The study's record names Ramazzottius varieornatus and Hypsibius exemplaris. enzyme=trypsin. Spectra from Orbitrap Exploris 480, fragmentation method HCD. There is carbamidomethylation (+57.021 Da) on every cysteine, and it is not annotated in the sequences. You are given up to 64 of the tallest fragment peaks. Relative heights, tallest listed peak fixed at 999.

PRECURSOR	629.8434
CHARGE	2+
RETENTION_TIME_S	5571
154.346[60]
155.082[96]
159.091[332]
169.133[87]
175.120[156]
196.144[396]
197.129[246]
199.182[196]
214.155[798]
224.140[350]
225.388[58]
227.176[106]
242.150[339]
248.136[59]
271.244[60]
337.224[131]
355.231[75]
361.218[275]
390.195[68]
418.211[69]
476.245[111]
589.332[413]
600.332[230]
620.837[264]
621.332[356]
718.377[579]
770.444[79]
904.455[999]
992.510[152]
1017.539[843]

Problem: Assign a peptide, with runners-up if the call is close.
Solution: QIIWELDSVR
Match probability: 98%
Alternatives: -

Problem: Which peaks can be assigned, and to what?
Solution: 159.09 imm(W), 175.12 y1, 199.18 internal-II-CO, 214.16 a2, 224.14 b2-H2O, 227.18 internal-II, 242.15 b2, 337.22 b3-H2O, 355.23 b3, 361.22 y3, 476.25 y4, 589.33 y5, 620.84 precursor-H2O++, 621.33 precursor-NH3++, 718.38 y6, 904.46 y7, 1017.54 y8

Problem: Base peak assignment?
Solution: m/z 904.455, ion y7, the last 7 residues (WELDSVR), charge 1+.